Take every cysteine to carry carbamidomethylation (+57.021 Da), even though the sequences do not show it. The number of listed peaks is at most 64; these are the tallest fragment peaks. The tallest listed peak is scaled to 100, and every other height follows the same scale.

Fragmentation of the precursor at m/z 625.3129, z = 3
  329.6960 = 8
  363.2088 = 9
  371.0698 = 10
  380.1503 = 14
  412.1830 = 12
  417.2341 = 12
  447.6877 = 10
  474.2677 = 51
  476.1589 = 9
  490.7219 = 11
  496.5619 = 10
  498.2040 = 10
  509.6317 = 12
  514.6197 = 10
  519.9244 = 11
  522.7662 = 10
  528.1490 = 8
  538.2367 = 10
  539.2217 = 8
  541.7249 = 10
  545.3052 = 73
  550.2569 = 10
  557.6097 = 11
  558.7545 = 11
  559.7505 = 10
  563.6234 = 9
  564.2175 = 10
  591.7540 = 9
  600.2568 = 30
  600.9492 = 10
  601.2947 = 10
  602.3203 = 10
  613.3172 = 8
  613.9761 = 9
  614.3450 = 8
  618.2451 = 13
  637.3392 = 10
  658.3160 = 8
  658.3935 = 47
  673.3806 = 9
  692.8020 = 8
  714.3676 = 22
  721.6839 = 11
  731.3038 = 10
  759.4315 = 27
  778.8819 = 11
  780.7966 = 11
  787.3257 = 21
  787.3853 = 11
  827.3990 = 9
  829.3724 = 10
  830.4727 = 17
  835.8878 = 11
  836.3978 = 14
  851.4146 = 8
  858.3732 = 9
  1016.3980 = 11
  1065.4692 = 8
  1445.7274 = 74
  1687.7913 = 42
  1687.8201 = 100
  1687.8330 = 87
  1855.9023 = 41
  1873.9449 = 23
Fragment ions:
- y4, 474.2677
- y5, 545.3052
- y6, 658.3935
- y6(2+), 329.6960
- y7, 759.4315
- y8, 830.4727
- y12(2+), 637.3392
- y14, 1445.7274
- y15(2+), 787.3853
- y16, 1687.8201
- b8, 787.3257
- y14-H2O(2+), 714.3676
- y15-NH3(2+), 778.8819
- y16-NH3(2+), 835.8878
- b4-NH3, 412.1830
- b12-NH3(2+), 600.2568
Best hit: SVNQGDADKEATIAGLER
Match probability: 0.99
Mods: none
Molecular formula: C76H128N24O31
Error: -0.5 ppm
Matched intensity: 45%
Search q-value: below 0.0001
From protein: Transporter, major facilitator superfamily (CCNA_00788, A0A0H3C6A6)
Protein positions: 415-432
Taxon: Caulobacter vibrioides
Precursor neutral mass: 1872.917 Da
Order not shown by the fragments: S1-V2, G5-D6, A7-D8, K9-E10, G15-R18

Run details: Taxon: Caulobacter vibrioides NA1000. Experimental condition: strain: NA1000; medium: PYE. The peptides result from digestion with trypsin. Recorded on timsTOF Pro.